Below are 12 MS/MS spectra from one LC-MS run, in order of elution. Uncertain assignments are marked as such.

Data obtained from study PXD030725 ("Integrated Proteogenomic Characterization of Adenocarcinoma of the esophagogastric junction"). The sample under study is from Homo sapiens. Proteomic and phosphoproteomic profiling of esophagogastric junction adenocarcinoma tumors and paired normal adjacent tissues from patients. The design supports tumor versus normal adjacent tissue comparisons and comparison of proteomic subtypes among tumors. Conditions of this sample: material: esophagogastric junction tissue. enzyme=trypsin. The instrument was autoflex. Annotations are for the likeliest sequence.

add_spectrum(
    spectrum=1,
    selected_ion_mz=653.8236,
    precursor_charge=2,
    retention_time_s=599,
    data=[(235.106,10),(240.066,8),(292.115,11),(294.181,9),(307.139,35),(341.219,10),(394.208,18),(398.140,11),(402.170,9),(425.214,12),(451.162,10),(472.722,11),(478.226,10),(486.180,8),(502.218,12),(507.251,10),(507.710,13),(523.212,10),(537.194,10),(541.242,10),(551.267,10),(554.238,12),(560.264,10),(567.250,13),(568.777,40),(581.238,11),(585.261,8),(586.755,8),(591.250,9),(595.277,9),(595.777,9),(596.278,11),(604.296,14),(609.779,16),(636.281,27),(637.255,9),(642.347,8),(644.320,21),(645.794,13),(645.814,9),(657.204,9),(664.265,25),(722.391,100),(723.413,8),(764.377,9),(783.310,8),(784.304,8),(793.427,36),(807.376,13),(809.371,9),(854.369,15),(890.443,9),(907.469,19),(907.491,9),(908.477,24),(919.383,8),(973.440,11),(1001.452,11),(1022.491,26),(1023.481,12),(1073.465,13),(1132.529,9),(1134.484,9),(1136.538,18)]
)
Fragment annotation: 722.391 -> y6, 793.427 -> y7, 907.469 -> y8, 1022.491 -> y9, 1136.538 -> y10, 568.777 -> y10(2+), 604.296 -> y11(2+), 585.261 -> b6, 1132.529 -> b11, 890.443 -> y8-17, 560.264 -> y10-17(2+), 595.277 -> y11-18(2+), 595.777 -> y11-17(2+), 567.250 -> b6-18, 1001.452 -> b10-18, 596.278 -> y11-17(2+) 13C
Candidate sequences: {"VANDNAPEHALR": "very strong, 99%"}
Monoisotopic mass: 1305.6426 Da; Matched intensity: 37%; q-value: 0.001

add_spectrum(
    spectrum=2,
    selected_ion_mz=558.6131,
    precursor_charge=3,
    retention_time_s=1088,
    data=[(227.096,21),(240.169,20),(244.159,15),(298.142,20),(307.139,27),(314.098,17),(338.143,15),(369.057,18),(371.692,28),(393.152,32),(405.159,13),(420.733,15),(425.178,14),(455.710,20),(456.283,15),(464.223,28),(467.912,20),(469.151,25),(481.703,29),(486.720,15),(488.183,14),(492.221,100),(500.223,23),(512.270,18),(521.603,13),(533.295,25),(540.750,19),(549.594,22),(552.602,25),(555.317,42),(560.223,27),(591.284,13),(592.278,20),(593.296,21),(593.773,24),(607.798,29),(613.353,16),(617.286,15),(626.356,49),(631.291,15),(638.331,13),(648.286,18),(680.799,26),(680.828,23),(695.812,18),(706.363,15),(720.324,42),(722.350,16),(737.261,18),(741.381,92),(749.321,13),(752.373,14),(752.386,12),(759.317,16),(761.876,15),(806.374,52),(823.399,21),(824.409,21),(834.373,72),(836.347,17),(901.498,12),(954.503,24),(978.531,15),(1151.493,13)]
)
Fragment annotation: 555.317 -> y5, 626.356 -> y6, 741.381 -> y7, 420.733 -> y8(2+), 954.503 -> y9, 393.152 -> b4, 492.221 -> b5, 591.284 -> b6, 720.324 -> b7, 834.373 -> b8, 464.223 -> a5, 806.374 -> a8, 552.602 -> prec-18(3+), 425.178 -> internal DATH
Candidate sequences: {"DGT[Dehydrated]HVVENVDATHIGK": "weak, 50%", "D[Dehydrated]GTHVVENVDATHIGK": "weak, 40%"}
The peaks do not settle the modification site.

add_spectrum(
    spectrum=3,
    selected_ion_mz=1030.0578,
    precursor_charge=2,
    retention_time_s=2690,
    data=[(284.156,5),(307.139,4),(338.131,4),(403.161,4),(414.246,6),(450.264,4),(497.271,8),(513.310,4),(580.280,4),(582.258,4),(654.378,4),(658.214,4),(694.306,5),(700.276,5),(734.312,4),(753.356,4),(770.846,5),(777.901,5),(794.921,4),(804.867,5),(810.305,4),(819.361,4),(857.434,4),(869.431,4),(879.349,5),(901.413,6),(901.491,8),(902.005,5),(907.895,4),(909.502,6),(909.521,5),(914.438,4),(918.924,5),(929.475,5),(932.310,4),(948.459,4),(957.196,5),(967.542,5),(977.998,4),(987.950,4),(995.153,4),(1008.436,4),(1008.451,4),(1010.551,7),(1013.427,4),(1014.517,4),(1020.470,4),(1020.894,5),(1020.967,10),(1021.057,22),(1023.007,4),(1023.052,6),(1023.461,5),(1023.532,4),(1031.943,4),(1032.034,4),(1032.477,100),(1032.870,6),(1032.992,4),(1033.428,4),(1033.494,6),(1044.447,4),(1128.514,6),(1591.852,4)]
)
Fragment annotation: 414.246 -> y4, 513.310 -> y5, 909.521 -> y9, 1010.551 -> y10, 1591.852 -> y16, 901.491 -> y18(2+), 497.271 -> y10-17(2+), 450.264 -> b4-18, 1021.057 -> prec-18(2+)
Candidate sequences: {"EKPLAEGPQVTGPIEVPAAR": "moderate, 65%"}

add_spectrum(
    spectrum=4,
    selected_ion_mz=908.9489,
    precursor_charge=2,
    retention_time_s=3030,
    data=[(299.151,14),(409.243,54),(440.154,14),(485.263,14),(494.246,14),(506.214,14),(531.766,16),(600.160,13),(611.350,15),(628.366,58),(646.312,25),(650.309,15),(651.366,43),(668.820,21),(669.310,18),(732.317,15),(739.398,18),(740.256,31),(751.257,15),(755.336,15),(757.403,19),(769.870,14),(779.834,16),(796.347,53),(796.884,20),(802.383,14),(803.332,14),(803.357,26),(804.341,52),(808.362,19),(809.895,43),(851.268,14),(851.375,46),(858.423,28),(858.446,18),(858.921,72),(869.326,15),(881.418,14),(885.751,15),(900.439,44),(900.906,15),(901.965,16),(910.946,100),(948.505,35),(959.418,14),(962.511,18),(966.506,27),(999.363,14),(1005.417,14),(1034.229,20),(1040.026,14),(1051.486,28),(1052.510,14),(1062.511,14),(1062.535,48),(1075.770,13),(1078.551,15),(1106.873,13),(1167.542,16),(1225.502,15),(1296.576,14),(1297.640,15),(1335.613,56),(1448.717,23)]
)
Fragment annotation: 851.375 -> y6, 1051.486 -> y8, 809.895 -> y13(2+), 858.423 -> y14(2+), 409.243 -> b4, 651.366 -> b6, 966.506 -> b9, 948.505 -> b9-18, 900.439 -> prec-17(2+)
Candidate sequences: {"TPPLLEN[Deamidated]SLPQC[Carbamidomethyl]YQR": "moderate, 65%"}

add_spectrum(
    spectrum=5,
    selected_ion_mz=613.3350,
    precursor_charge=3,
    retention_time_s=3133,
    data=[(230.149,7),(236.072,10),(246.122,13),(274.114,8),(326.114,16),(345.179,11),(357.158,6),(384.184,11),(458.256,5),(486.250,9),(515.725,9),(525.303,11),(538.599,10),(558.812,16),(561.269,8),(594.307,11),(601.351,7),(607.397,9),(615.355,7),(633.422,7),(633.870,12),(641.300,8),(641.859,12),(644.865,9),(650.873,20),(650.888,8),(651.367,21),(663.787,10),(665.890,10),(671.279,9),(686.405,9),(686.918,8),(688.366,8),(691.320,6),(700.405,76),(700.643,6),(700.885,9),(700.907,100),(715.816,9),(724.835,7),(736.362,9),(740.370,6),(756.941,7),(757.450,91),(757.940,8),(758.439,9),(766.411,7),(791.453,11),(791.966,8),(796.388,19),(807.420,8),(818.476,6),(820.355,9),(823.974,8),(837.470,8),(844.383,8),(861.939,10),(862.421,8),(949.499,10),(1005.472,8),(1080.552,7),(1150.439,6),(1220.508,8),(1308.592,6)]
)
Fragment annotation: 326.114 -> y2, 486.250 -> y13(3+), 607.397 -> b5, 558.812 -> b10(2+), 615.355 -> b11(2+), 650.873 -> b12(2+), 700.405 -> b13(2+), 756.941 -> b14(2+), 641.859 -> b12-18(2+), 700.907 -> b13(2+) 13C
Candidate sequences: {"RKPKPPAPEDLAVIC[Carbamidomethyl]F": "strong, 90%"}
Monoisotopic mass: 1836.9920 Da; Matched intensity: 33%; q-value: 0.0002; Specificity: one end was not made by the enzyme

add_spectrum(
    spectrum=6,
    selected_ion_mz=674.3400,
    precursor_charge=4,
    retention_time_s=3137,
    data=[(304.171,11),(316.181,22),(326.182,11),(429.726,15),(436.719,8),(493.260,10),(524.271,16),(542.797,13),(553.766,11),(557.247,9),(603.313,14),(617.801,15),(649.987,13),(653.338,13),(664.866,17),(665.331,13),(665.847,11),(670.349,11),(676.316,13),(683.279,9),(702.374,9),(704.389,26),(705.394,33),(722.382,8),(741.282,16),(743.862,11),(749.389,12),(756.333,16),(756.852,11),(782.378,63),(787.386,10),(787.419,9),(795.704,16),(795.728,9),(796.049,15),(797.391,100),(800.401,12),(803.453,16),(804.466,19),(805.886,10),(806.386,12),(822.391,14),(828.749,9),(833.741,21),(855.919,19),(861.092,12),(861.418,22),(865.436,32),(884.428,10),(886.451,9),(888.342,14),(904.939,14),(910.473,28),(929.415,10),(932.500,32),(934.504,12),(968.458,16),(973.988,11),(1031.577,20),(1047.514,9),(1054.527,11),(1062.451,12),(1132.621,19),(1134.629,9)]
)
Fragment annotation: 653.338 -> y5, 797.391 -> y7, 910.473 -> y8, 524.271 -> y9(2+), 805.886 -> y14(2+), 904.939 -> y16(2+), 749.389 -> b7, 886.451 -> b8, 493.260 -> b9(2+), 542.797 -> b10(2+), 326.182 -> y3-17, 884.428 -> b16-17(2+), 806.386 -> y14(2+) 13C
Candidate sequences: {"[Delta:H(2)C(2)]-LGISNHTHVVVYDGEHLGSFYAPR": "very weak, 35%"}

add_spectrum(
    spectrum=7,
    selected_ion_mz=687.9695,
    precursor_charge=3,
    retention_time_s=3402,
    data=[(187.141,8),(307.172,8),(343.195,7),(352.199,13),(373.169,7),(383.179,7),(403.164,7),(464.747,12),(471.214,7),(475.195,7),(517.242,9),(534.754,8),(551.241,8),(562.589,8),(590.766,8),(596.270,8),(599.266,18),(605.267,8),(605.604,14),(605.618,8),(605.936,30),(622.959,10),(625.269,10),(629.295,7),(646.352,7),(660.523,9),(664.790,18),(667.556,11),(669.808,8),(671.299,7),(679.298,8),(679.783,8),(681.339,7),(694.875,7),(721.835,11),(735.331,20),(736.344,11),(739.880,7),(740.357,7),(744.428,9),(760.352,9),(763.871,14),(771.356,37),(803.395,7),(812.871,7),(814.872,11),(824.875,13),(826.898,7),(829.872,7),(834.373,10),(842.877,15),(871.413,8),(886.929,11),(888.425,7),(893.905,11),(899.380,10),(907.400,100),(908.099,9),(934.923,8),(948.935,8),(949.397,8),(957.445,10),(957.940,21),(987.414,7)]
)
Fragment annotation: 596.270 -> y11(2+), 664.790 -> y12(2+), 886.929 -> y16(2+), 403.164 -> b3, 871.413 -> b7, 735.331 -> b12(2+), 842.877 -> b15(2+), 907.400 -> b16(2+), 352.199 -> internal LHT, 373.169 -> internal SGEV
Candidate sequences: {"C[Carbamidomethyl]ELAFLHTSHC[Carbamidomethyl]LASGEVM": "strong, 85%"}
Monoisotopic mass: 2060.9118 Da; Matched intensity: 28%; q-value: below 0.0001; Specificity: one end was not made by the enzyme

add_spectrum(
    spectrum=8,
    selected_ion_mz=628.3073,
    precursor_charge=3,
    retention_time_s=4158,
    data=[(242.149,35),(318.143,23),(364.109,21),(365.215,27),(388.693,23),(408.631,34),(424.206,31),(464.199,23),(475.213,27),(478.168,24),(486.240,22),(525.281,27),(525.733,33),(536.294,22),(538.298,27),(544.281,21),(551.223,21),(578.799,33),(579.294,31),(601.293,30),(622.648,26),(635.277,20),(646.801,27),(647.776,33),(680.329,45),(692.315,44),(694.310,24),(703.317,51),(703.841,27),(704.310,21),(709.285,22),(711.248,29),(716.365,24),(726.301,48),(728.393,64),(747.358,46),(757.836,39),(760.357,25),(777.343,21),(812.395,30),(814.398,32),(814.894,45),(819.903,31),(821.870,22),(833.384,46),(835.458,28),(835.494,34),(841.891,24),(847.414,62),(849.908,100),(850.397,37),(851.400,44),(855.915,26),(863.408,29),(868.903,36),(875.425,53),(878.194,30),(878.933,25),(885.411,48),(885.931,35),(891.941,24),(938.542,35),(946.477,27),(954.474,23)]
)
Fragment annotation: 365.215 -> y3, 525.281 -> y10(2+), 757.836 -> y14(2+), 849.908 -> y16(2+), 885.411 -> y17(2+), 692.315 -> y13-17(2+)
Candidate sequences: {"LAALNPESNTAGLDIFAK with a calcium ion in place of two protons (+37.947 Da); the site is not settled": "weak, 40%"}

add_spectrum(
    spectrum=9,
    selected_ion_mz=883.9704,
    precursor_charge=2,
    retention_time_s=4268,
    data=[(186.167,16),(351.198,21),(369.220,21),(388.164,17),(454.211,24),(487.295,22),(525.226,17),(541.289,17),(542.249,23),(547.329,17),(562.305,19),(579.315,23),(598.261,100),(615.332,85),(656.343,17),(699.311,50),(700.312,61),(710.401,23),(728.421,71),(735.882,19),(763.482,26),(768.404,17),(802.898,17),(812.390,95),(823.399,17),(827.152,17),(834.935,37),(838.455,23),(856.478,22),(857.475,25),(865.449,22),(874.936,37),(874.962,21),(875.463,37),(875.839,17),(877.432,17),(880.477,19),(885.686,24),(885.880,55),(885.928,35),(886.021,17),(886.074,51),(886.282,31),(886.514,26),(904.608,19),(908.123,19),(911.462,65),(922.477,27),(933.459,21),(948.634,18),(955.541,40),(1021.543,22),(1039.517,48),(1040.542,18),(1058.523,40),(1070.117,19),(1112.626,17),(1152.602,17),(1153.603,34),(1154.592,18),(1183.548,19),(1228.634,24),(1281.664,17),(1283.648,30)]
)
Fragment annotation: 454.211 -> y3, 598.261 -> y5, 699.311 -> y6, 812.390 -> y7, 911.462 -> y8, 1039.517 -> y9, 1152.602 -> y10, 615.332 -> b6, 728.421 -> b7, 856.478 -> b8, 955.541 -> b9, 710.401 -> b7-18, 838.455 -> b8-18, 874.962 -> prec-18(2+), 875.463 -> prec-17(2+)
Candidate sequences: {"VLSSVELQVLTGSC[Carbamidomethyl]FK": "very strong, 99%"}
Monoisotopic mass: 1765.9284 Da; Matched intensity: 38%; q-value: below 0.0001; Specificity: one end was not made by the enzyme

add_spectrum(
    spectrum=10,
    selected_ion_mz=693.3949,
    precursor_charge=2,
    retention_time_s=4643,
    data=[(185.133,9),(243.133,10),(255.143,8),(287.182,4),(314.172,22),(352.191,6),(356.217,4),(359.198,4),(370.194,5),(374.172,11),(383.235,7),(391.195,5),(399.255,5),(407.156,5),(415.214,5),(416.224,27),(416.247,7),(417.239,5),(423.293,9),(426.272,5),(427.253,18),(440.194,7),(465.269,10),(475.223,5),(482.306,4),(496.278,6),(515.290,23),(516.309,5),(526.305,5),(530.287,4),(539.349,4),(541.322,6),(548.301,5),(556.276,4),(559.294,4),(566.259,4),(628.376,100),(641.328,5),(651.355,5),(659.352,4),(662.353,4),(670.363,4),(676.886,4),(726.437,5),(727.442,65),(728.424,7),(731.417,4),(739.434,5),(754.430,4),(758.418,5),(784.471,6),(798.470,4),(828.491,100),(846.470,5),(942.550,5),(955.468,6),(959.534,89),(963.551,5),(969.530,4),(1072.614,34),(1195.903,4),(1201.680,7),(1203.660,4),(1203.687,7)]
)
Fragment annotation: 359.198 -> y3, 416.224 -> y4, 515.290 -> y5, 628.376 -> y6, 727.442 -> y7, 828.491 -> y8, 959.534 -> y9, 1072.614 -> y10, 314.172 -> b3, 427.253 -> b4, 659.352 -> b6, 758.418 -> b7, 255.143 -> y2-17, 641.328 -> b6-18, 243.133 -> internal LE, 356.217 -> internal LEL, 374.172 -> internal ELM, 475.223 -> internal ELMT
Candidate sequences: {"ALELMTVLVGSPR": "very strong, 99%"}
Monoisotopic mass: 1384.7748 Da; Matched intensity: 69%; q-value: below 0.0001; Specificity: one end was not made by the enzyme

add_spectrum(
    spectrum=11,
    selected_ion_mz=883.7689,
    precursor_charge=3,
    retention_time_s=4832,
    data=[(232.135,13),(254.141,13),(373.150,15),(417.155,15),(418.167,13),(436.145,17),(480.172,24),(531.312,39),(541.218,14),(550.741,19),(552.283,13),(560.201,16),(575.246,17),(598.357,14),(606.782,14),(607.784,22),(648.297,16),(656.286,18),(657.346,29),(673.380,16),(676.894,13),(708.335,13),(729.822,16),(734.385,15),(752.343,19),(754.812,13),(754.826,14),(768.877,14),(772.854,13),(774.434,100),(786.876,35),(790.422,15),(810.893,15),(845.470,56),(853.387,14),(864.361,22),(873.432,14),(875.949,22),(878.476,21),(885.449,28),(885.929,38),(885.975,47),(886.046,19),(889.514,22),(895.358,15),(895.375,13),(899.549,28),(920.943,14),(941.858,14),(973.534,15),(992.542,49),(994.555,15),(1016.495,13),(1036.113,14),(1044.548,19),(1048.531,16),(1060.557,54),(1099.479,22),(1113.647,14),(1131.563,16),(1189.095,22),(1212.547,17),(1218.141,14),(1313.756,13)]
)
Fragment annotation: 531.312 -> y5, 673.380 -> y7, 774.434 -> y8, 845.470 -> y9, 973.534 -> y10, 1060.557 -> y11, 1189.095 -> y23(2+), 895.375 -> b9, 1212.547 -> b12, 418.167 -> b4-18
Candidate sequences: {"NASYSDSGLFGIYTISQATAAGDVIK": "strong, 90%"}
Monoisotopic mass: 2648.2970 Da; Matched intensity: 25%; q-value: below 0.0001; Specificity: one end was not made by the enzyme

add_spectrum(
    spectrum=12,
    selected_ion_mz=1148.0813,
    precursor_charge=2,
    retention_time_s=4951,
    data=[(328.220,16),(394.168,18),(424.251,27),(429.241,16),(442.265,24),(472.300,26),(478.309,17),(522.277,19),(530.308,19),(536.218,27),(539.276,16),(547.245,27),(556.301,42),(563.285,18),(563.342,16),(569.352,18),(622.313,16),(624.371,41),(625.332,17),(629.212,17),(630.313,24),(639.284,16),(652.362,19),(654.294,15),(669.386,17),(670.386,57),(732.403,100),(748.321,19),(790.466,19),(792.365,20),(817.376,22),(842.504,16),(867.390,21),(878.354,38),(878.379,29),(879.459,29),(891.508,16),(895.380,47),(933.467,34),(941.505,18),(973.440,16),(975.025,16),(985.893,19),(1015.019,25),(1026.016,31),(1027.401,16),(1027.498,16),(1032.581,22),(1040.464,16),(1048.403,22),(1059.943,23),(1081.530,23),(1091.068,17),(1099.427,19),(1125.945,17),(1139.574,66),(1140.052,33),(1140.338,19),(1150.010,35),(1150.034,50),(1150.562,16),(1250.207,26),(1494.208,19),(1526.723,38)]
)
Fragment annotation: 732.403 -> y6, 879.459 -> y7, 1081.530 -> y9, 1027.498 -> y18(2+), 442.265 -> b4, 556.301 -> b5, 669.386 -> b6, 941.505 -> b9, 424.251 -> b4-18, 539.276 -> b5-17, 652.362 -> b6-17, 1139.574 -> prec-17(2+)
Candidate sequences: {"LQSLNLTGNC[Carbamidomethyl]LDSFPAELFR": "strong, 85%"}
Monoisotopic mass: 2294.1365 Da; Matched intensity: 25%; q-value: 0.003